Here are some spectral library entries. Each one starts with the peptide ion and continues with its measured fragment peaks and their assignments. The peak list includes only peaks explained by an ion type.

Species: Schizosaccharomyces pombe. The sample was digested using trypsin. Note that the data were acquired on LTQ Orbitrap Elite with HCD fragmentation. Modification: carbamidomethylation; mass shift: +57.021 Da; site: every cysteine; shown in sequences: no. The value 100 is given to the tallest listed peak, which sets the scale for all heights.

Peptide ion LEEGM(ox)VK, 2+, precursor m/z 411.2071
129.103 = 5 y1-H2O;
130.087 = 3 y1-NH3;
147.113 = 7 y1;
187.071 = 3 int EG;
215.139 = 65 a2;
243.134 = 49 b2;
334.107 = 5 int EGM(ox);
345.662 = 6 y6-H2O^2;
372.178 = 5 b3;
402.201 = 6 prec-H2O^2;
450.238 = 21 y4;
515.282 = 25 y5-CH4SO;
561.270 = 9 y5-H2O;
579.280 = 100 y5;
644.326 = 17 y6-CH4SO;
690.311 = 14 y6-H2O;
708.324 = 71 y6
Estimated confidence: probable, 95%

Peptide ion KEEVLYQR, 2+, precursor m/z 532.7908
175.119 = 11 y1;
240.134 = 28 b2-H2O;
241.117 = 6 b2-NH3;
258.144 = 11 b2;
303.177 = 5 y2;
370.159 = 4 b3-NH3;
387.186 = 10 b3;
449.211 = 3 y3-NH3;
458.260 = 4 a4;
466.240 = 23 y3;
469.227 = 3 b4-NH3;
486.255 = 9 b4;
523.781 = 8 prec-H2O^2;
524.277 = 89 prec-NH3^2;
579.324 = 36 y4;
582.314 = 4 b5-NH3;
599.341 = 7 b5;
678.391 = 28 y5;
762.403 = 2 b6;
789.419 = 3 y6-H2O;
807.435 = 74 y6;
936.478 = 100 y7
Estimated confidence: confident, 99%

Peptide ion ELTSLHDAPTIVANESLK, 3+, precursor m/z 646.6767
147.113 = 5 y1;
171.113 = 8 int VA;
185.165 = 4 int IV-CO;
213.159 = 3 int IV;
215.139 = 27 a2;
243.133 = 13 b2;
244.094 = 3 int NE;
326.171 = 6 b3-H2O;
347.229 = 6 y3;
380.715 = 13 y7^2;
425.210 = 5 b8-H2O^2;
476.273 = 4 y4;
482.740 = 5 b9^2;
524.259 = 14 b10-H2O^2;
533.265 = 6 b10^2;
536.307 = 9 y10^2;
580.800 = 6 b11-H2O^2;
589.804 = 4 b11^2;
590.314 = 29 y5;
639.338 = 4 b12^2;
641.004 = 4 prec-NH3^3;
644.325 = 4 y6-NH3;
661.351 = 100 y6;
697.862 = 5 y13^2;
760.419 = 89 y7;
778.367 = 6 b7-H2O;
796.384 = 5 b7;
797.922 = 7 y15^2;
839.446 = 9 y16-H2O^2;
839.936 = 10 y16-NH3^2;
848.448 = 38 y16^2;
849.412 = 23 b8-H2O;
867.425 = 21 b8;
873.503 = 21 y8;
974.538 = 9 y9;
1047.510 = 45 b10-H2O;
1065.523 = 36 b10;
1071.604 = 9 y10;
1160.599 = 17 b11-H2O;
1178.607 = 15 b11
Estimated confidence: confident, 99%

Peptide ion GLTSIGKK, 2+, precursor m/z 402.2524
129.102 = 7 y1-H2O;
130.086 = 2 y1-NH3;
143.118 = 84 a2;
147.113 = 7 y1;
171.077 = 2 int TS-H2O;
171.113 = 31 b2;
186.124 = 6 int GK;
187.144 = 3 int LT-CO;
189.087 = 3 int TS;
215.139 = 2 int LT;
244.165 = 1 a3;
254.150 = 2 b3-H2O;
272.160 = 9 b3;
275.209 = 2 y2;
308.195 = 9 y6-H2O^2;
317.200 = 29 y6^2;
332.228 = 11 y3;
341.182 = 4 b4-H2O;
359.193 = 3 b4;
364.739 = 2 y7-H2O^2;
373.741 = 8 y7^2;
393.247 = 42 prec-H2O^2;
445.313 = 11 y4;
454.264 = 3 b5-H2O;
511.292 = 2 b6-H2O;
532.345 = 33 y5;
615.385 = 4 y6-H2O;
633.393 = 100 y6;
657.389 = 2 b7
Estimated confidence: confident, 99%